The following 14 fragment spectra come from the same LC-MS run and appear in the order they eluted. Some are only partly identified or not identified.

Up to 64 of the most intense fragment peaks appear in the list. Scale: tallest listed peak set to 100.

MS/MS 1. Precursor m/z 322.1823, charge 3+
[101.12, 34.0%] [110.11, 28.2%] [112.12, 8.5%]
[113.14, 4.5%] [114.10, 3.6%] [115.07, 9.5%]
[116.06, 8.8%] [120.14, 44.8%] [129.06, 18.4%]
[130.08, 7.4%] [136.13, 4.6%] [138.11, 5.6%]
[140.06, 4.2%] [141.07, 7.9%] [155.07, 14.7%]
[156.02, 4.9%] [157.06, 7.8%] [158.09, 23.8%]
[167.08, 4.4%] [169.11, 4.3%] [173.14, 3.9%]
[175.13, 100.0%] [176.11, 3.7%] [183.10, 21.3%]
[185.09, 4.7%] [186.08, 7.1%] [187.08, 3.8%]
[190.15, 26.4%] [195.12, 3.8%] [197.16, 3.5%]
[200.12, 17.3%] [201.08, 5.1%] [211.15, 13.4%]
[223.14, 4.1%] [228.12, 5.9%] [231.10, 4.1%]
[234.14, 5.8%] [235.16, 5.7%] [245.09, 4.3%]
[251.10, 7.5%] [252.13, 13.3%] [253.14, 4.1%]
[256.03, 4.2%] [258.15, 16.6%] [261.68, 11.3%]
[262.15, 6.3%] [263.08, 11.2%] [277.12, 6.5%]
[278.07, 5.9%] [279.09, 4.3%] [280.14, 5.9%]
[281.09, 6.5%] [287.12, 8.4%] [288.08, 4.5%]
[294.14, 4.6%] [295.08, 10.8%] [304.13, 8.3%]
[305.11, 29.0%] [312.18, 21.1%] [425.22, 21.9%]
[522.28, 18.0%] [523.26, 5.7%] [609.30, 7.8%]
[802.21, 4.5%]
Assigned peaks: a2+ 101.12, immonium H 110.11, b2+ 129.06, y1-NH3+ 158.09, y1+ 175.13, y4++ or b6-H2O++ 261.68, y2-H2O+ 294.14, y2-NH3+ 295.08, y5++ 305.11, y2+ 312.18, y3+ 425.22, y4+ 522.28, y5+ 609.30
Putative IDs:
- GANLSPLHR | 90%
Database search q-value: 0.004; Stretches of unproven order: G1-A2, N3-L4

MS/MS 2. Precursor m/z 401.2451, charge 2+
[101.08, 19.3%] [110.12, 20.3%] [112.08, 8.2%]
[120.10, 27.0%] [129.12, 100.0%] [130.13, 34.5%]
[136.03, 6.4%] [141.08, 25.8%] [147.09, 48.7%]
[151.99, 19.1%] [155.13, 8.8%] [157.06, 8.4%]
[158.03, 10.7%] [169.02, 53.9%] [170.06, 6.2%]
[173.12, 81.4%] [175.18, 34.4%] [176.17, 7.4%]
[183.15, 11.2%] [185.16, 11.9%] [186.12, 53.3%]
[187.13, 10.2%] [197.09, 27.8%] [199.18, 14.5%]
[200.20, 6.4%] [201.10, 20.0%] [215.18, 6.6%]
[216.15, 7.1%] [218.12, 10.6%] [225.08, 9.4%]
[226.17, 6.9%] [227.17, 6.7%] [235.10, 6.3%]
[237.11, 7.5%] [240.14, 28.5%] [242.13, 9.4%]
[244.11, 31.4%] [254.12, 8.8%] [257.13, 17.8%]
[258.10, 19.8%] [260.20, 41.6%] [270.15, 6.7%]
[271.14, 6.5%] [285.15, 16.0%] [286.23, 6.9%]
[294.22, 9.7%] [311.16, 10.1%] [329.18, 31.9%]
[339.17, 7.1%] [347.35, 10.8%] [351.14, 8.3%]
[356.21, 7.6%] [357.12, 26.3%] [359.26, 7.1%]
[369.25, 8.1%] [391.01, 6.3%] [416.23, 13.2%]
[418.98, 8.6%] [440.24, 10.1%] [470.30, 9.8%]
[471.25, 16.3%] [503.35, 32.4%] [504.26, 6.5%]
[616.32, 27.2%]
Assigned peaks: y1-H2O+ 129.12, y1+ 147.09, a2+ 158.03, b2-NH3+ 169.02, b2+ 186.12, y2+ 260.20, y3+ 359.26, y4+ 416.23, y5+ 503.35, y5+ M+1 504.26, y6+ 616.32
Putative IDs:
- GQLSGVIK | 95%
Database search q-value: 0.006; Stretches of unproven order: G1-Q2

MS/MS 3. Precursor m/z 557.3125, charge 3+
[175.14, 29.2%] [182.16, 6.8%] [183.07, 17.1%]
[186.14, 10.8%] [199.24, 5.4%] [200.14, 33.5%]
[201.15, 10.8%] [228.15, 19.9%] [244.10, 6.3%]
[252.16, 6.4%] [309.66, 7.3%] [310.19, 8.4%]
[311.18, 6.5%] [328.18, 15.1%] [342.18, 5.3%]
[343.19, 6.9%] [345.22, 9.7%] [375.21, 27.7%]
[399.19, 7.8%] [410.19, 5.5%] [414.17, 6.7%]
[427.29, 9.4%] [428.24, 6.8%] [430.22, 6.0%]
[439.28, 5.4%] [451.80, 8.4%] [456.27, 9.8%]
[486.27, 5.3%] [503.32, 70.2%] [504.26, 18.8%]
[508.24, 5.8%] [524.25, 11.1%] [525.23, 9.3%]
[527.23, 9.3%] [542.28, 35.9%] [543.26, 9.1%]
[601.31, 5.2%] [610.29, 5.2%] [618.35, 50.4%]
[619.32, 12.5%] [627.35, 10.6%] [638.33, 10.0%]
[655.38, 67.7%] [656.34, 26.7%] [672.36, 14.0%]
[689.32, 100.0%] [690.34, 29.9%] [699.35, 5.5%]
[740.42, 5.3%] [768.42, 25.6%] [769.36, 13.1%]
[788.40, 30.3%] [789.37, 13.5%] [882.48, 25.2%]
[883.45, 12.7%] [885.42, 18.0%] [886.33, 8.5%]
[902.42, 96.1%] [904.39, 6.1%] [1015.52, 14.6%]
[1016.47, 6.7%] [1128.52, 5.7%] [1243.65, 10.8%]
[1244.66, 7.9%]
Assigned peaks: none
Putative IDs: unknown

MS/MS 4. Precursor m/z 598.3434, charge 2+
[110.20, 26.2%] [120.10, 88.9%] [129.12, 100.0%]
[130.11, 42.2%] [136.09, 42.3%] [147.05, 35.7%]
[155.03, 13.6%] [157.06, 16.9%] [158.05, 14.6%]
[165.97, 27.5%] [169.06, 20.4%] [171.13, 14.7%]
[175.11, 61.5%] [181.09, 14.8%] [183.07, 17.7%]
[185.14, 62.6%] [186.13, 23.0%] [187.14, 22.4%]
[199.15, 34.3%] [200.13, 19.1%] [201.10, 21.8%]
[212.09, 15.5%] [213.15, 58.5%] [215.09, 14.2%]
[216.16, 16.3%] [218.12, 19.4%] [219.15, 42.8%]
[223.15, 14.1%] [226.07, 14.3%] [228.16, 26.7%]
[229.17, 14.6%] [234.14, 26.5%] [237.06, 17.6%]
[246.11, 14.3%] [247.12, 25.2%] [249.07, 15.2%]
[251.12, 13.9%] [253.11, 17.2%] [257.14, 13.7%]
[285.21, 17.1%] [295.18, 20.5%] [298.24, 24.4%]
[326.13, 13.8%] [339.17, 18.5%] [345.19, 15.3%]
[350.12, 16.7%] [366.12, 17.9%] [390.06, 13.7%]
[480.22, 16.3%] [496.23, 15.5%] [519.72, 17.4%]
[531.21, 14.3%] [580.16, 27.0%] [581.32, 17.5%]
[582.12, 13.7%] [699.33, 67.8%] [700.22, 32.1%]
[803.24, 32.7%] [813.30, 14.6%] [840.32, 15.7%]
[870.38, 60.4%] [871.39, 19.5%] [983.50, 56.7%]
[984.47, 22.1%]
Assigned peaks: none
Putative IDs: unassigned

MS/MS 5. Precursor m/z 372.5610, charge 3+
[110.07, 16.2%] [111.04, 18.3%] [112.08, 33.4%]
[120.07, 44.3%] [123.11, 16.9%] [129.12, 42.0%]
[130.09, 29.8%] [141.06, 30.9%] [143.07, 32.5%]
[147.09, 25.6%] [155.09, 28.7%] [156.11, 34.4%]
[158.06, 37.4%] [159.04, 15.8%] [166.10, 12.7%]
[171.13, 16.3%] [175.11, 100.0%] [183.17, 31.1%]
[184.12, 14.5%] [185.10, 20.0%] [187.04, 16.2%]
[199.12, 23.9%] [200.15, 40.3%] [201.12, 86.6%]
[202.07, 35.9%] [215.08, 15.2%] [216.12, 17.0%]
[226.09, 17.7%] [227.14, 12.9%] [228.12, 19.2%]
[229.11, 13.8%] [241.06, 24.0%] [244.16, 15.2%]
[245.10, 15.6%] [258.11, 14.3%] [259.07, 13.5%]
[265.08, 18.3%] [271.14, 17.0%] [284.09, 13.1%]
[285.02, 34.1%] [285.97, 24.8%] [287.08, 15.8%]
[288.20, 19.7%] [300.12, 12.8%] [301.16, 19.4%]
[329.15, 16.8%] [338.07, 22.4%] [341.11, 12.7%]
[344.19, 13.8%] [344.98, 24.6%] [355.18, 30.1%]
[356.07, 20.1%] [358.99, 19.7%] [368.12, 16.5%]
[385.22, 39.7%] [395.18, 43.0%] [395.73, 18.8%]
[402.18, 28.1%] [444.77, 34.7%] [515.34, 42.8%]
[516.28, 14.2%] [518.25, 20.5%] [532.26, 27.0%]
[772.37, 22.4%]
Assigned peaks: immonium F 120.07, y1+ 175.11, a2+ 200.15, b2+ 228.12, y2-NH3+ 271.14, y2+ 288.20, y5++ 344.98, y3+ 385.22, y6++ 395.18, y7++ 444.77, y4+ 532.26
Putative IDs:
- NLVTRFPLR | 99%
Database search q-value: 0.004; Stretches of unproven order: N1-L2

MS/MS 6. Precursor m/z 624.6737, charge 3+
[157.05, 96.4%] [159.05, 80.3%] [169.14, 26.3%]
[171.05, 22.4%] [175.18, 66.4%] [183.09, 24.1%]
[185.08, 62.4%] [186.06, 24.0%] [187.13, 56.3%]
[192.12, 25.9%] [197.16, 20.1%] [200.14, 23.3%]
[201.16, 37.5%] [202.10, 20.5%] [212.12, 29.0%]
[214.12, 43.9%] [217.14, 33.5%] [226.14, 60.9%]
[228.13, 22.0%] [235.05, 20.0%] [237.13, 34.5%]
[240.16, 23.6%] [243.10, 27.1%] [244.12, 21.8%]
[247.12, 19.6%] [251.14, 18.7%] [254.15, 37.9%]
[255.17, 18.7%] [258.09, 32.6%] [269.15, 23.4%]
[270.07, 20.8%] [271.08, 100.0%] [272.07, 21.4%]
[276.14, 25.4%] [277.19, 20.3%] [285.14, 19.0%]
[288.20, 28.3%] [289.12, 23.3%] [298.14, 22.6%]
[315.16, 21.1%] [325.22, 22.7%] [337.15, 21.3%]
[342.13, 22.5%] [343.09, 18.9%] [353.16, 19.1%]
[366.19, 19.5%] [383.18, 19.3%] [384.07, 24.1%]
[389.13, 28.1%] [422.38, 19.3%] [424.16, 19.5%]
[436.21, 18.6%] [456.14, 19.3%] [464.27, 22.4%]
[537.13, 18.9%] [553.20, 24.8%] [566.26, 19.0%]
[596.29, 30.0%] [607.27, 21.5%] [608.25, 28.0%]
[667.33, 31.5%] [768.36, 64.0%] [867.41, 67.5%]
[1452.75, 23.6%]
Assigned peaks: a2+ 157.05, b2+ 185.08, b3-H2O+ 254.15, y2+ 276.14, b4-H2O+ 353.16, y3+ 389.13, y10++ 608.25
Putative IDs:
- LASVTDAENIKNQVLEK | 75%

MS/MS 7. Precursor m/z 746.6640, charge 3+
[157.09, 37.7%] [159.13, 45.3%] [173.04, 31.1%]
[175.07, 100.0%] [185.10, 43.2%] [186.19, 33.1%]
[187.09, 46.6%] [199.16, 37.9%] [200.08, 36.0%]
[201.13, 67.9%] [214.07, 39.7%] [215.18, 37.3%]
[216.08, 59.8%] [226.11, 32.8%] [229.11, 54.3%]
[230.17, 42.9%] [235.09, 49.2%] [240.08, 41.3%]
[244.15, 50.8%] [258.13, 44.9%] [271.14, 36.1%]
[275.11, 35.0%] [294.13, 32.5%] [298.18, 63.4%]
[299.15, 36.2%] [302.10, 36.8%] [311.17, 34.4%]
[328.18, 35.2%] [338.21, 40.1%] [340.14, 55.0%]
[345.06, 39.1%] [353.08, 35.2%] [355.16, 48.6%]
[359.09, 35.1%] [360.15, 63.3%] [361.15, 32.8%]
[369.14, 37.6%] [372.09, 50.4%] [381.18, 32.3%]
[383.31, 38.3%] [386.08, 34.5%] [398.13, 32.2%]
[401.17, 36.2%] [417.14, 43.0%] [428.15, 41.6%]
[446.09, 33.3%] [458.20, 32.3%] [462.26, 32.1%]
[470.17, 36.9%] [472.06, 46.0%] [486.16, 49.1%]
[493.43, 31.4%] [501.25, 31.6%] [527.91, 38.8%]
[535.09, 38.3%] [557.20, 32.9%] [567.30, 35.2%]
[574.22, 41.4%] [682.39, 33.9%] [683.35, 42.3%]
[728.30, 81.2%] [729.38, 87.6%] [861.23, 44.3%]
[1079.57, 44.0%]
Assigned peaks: y1+ 175.07, y4+ 470.17, y5+ 557.20, b13++ or y14++ 728.30
Putative IDs:
- MSC(cam)MNC(cam)SDGDVVVLISHTGR | 50%

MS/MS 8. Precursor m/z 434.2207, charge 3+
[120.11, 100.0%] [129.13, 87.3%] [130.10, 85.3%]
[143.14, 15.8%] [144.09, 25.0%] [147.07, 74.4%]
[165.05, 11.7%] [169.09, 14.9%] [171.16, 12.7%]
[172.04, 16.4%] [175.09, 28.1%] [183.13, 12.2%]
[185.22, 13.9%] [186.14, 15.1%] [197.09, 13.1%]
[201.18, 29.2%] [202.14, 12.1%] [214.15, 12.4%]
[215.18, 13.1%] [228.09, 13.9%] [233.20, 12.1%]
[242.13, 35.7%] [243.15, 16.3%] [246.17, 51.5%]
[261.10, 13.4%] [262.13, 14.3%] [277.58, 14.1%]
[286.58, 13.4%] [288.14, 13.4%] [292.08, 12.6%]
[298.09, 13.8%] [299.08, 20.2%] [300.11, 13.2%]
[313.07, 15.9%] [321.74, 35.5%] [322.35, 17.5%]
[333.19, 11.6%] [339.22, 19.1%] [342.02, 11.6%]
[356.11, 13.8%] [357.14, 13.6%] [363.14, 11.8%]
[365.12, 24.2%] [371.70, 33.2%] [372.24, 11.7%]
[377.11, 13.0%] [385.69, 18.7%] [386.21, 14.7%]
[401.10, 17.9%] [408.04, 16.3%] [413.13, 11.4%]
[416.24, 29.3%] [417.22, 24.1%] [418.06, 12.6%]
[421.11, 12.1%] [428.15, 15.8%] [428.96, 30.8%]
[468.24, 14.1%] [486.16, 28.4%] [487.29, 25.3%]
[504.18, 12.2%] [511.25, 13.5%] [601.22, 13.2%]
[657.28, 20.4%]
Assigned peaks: none
Putative IDs: no peptide assigned

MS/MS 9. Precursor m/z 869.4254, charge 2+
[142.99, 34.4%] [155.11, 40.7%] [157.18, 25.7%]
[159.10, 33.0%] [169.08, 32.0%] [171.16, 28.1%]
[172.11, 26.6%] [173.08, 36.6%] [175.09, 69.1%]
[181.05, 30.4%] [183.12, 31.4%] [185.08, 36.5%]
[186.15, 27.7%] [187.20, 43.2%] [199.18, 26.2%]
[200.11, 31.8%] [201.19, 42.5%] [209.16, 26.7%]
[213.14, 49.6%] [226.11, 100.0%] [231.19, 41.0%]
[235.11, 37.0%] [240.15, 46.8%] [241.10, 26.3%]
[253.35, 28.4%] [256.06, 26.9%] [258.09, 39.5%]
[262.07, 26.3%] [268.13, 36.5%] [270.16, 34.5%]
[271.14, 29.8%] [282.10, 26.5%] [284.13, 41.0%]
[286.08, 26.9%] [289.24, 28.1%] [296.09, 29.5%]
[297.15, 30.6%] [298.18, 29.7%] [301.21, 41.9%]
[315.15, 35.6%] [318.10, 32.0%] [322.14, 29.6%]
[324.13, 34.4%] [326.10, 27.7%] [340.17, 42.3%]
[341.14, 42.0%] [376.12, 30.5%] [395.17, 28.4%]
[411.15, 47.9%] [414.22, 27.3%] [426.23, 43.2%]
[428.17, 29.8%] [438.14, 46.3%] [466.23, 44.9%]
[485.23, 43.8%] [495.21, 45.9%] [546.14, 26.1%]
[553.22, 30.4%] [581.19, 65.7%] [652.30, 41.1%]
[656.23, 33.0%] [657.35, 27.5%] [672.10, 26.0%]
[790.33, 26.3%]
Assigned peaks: none
Putative IDs: unknown

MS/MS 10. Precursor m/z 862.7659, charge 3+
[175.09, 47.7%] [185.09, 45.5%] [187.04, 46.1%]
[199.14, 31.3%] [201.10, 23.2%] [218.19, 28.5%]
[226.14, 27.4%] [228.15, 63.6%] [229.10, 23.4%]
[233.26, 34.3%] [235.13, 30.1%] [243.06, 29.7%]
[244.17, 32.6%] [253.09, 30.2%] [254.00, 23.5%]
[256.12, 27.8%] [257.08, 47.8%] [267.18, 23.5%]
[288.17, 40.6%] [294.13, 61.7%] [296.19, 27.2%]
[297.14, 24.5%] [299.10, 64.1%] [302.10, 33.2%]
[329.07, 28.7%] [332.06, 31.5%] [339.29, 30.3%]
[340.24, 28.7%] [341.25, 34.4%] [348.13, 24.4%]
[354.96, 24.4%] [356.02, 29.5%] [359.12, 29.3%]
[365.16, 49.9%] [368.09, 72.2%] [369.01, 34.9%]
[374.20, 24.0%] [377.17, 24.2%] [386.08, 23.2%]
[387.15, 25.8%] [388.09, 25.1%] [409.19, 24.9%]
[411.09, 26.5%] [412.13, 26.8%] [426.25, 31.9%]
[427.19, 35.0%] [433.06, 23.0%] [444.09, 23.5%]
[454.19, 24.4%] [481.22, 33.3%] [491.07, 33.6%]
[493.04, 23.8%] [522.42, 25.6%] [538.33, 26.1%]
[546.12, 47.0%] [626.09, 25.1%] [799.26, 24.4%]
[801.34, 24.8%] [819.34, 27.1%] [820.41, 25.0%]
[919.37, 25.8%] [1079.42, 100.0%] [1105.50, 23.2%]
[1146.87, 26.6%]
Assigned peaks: y1+ 175.09, b3-H2O+ 256.12, y2+ 288.17, y3-H2O+ 341.25, y3+ 359.12, b4+ 387.15, y8+ 919.37, y10+ or b22-H2O++ 1105.50
Putative IDs:
- ESGLILAGTHGDENSSVVTLSC(cam)ALR | 75%

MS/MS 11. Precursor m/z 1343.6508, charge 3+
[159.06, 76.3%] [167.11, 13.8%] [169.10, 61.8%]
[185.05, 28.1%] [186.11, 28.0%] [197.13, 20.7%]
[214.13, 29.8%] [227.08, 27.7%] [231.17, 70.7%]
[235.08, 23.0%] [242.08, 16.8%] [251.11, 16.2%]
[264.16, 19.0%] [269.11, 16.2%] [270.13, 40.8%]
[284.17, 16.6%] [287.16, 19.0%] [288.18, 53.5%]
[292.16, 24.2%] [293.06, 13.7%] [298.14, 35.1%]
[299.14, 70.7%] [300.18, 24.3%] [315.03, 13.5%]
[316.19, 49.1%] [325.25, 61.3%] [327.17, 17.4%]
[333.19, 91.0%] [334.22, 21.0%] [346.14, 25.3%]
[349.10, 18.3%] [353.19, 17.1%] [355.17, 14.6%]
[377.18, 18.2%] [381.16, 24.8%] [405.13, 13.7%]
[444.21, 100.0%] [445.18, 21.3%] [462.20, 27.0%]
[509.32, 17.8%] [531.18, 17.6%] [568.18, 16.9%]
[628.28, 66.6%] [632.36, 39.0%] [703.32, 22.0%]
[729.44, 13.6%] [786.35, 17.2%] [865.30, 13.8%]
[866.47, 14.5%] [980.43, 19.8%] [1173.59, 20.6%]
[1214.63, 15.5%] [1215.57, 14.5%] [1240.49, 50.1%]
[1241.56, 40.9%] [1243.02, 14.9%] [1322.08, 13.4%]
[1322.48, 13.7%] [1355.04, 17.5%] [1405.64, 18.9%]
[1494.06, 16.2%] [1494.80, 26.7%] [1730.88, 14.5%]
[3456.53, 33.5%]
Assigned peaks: immonium W 159.06, y2++ 167.11, y4++ 288.18, a2+ 299.14, y2-H2O+ 315.03, y2-NH3+ 316.19, b2+ 327.17, y2+ 333.19, y3-H2O+ 444.21, y3-H2O+ M+1 445.18, y3+ 462.20, y5+ 632.36, y6+ 703.32, y7+ 866.47, y30+++ 1173.59, b11-H2O+ 1240.49, b11-H2O+ M+1 1241.56
Putative IDs:
- YYQGTPSPVKHPELTDM(ox)VIFRENSEDIYAGIEWK | 60%

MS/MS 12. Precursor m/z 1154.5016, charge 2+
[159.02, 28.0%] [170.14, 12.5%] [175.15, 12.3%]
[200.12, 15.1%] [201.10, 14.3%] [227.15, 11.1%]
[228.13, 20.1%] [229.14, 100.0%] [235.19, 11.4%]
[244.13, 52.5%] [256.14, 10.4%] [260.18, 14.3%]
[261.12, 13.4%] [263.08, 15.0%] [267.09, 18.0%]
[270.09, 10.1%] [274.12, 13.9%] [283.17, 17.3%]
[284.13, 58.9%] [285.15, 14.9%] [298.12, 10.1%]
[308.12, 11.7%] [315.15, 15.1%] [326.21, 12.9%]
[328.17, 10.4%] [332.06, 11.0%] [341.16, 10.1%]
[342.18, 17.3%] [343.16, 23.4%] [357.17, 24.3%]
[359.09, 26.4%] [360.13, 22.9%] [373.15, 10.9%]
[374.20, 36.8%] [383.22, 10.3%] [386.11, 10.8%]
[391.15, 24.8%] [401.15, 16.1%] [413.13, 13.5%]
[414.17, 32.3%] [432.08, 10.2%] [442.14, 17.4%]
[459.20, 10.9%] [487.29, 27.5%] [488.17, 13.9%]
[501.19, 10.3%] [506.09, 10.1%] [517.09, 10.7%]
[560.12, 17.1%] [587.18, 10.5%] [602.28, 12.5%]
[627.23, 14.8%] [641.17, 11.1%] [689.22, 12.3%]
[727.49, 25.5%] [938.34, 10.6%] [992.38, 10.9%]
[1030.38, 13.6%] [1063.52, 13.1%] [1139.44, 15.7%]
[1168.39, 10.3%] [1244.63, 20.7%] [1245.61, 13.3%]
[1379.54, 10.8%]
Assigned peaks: none
Putative IDs: no reliable match

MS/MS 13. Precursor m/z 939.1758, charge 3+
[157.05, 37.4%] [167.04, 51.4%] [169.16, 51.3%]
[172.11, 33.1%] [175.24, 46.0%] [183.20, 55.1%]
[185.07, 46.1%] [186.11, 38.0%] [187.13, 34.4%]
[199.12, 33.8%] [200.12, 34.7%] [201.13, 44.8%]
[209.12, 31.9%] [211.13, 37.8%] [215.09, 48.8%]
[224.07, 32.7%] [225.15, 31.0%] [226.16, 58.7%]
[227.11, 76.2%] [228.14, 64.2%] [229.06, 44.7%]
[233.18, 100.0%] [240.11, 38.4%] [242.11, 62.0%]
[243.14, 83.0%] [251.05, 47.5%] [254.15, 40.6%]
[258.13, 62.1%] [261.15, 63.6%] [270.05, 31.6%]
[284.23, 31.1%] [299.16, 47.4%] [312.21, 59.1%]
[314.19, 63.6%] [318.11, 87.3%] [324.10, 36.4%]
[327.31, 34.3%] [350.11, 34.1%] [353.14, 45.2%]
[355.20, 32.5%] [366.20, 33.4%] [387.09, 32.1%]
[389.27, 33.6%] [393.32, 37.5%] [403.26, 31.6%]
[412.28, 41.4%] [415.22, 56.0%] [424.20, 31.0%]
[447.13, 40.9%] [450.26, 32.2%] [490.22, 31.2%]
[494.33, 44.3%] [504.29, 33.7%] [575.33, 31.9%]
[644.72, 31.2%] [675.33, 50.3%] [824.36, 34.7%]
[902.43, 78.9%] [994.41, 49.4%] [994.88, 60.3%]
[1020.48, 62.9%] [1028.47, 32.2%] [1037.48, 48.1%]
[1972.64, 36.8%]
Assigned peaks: a2+ or y2-H2O+ 242.11, b2+ 270.05, a3+ 355.20, b5+ 675.33, b15++ 902.43, b17++ 994.88, b8+ 1020.48
Putative IDs:
- RLLYEMVDREIANAQQGLPSGITLK | 50%

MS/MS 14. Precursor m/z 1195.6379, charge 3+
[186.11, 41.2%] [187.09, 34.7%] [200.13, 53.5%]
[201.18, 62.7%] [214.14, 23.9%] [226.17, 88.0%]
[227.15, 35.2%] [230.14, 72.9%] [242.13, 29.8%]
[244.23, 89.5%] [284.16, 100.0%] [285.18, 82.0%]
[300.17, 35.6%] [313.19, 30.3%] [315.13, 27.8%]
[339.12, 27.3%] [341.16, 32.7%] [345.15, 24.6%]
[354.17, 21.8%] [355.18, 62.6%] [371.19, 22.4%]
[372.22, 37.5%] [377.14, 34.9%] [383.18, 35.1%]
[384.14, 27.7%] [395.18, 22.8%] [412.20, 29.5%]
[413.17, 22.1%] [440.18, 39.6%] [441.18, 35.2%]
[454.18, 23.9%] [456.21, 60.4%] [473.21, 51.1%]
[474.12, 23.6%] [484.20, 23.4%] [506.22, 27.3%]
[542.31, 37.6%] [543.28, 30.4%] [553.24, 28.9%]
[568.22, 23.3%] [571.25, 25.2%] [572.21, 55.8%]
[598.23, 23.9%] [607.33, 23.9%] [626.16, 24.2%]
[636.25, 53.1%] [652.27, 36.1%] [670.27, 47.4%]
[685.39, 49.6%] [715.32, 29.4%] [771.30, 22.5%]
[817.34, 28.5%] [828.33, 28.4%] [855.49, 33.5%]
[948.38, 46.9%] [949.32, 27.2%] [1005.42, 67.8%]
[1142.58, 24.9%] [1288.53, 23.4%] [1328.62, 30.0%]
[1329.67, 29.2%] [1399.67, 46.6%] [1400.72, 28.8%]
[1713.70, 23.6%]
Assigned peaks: b3+ 200.13, y2+ 244.23, b4+ 313.19, y3-H2O+ 354.17, y3-NH3+ 355.18, y3+ 372.22, y4-NH3+ 456.21, y4+ 473.21, b6+ 542.31, y5+ 572.21, b12-H2O++ 607.33, y12++ 636.25, b7-H2O+ 652.27, b7+ 670.27, y6+ 685.39, b8+ 817.34, y25+++ 828.33, y8+ 855.49, b9+ 948.38, b9+ M+1 949.32, b10+ 1005.42, y11+ 1142.58, b13+ 1288.53, y13+ 1328.62, y13+ M+1 1329.67, y14+ 1399.67, y14+ M+1 1400.72, y17+ 1713.70
Putative IDs:
- AAGLKTQFMGPEGVANVSLSNIAGESAEGLLVTKPK | 99%
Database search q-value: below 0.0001; Stretches of unproven order: A1-G3, K5-T6, E12-G13, V14-L19, S20-I22, S26-E28, G29-L30, P35-K36

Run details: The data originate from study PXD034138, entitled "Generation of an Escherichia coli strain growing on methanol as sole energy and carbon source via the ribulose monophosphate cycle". Sample species: Escherichia coli. The study compares the proteome of an ancestral methanol-dependent Escherichia coli strain (BW25113 ΔfrmA ΔtpiA expressing mdh, hps and phi) grown on methanol plus pyruvate with that of an evolved synthetic methylotroph grown on methanol alone. Five biological replicate cultures per strain were harvested at mid-exponential phase and analysed by label-free proteomics. Sample details: material: cells. The protease used was trypsin. For these measurements the instrument was Orbitrap Fusion Lumos. Fragment tolerance: 0.5 m/z.